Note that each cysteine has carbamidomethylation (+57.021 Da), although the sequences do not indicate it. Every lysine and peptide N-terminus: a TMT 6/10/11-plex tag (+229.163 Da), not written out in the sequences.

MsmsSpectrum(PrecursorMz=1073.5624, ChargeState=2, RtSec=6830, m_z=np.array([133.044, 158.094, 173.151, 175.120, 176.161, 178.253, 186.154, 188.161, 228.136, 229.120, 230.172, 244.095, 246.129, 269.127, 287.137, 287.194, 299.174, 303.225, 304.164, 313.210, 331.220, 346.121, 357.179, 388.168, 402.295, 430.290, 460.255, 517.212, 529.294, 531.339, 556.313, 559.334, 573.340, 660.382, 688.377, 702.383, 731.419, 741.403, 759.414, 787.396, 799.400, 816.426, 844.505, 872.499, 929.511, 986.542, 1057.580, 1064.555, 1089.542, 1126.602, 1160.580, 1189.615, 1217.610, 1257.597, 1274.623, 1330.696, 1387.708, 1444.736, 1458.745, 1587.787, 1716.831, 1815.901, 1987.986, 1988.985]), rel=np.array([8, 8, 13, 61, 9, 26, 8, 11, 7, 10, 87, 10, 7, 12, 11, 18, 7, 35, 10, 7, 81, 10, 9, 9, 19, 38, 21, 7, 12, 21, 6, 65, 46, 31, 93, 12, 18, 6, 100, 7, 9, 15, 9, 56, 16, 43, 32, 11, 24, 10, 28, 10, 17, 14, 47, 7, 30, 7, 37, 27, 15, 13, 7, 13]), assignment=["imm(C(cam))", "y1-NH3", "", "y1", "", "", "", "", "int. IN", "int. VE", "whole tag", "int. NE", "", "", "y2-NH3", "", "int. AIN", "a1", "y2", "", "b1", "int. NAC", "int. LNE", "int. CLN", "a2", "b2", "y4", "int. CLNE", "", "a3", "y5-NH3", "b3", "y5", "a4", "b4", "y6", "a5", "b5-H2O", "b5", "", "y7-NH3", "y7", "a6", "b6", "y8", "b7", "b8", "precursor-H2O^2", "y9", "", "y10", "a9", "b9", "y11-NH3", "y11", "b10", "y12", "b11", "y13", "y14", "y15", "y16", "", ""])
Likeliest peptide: TVEEAINACLNELGVER
How sure: 99%
Modifications: only the fixed ones
Calculated monoisotopic mass: 2145.0939 Da
Mass error: +7.6 ppm
Cleavages seen: 15 of 16
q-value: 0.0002
Protein's organism: Desulfitobacterium hafniense

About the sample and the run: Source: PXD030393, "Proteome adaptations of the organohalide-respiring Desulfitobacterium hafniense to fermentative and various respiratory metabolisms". The sample comes from Desulfitobacterium hafniense DCB-2. Recorded for this sample: strain: DCB-2; material: cells; extract: OFF-Gel peptide fraction; fraction: 01. Proteolysis was carried out with trypsin. The peptide ions were fragmented by HCD; the mass spectrometer was Orbitrap Fusion Lumos.